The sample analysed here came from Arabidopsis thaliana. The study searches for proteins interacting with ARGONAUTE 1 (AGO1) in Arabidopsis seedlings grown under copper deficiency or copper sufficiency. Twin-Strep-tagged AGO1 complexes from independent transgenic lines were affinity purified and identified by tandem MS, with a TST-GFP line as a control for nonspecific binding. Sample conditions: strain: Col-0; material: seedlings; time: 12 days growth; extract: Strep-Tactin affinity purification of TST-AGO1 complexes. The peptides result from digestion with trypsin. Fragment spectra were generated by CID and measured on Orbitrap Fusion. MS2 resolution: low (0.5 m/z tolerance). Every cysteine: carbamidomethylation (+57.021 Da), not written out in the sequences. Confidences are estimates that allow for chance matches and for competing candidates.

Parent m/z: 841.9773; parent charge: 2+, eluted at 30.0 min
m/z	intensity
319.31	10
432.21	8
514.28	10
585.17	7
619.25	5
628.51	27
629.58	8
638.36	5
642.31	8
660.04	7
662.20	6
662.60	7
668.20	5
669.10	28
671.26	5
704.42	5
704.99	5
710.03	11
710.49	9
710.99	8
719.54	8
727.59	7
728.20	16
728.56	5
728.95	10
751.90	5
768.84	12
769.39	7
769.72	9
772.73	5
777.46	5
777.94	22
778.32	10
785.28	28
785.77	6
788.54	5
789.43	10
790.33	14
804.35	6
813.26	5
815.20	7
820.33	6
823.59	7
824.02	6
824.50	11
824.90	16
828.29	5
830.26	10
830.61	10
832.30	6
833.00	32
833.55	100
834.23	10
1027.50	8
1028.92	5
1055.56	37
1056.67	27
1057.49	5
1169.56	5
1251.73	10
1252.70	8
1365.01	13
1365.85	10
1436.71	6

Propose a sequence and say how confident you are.
ERVEKGEQVPVIATK - almost certain

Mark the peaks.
[(319.31, "y3"), (432.21, "y4"), (514.28, "b4"), (628.51, "y6"), (629.58, "y6 13C"), (642.31, "b5"), (710.49, "y7-17"), (727.59, "y7"), (777.94, "y14^2+"), (833.00, "p-18^2+"), (1055.56, "b9"), (1056.67, "b9 13C"), (1251.73, "b11"), (1252.70, "b11 13C"), (1365.01, "b12"), (1365.85, "b12 13C")]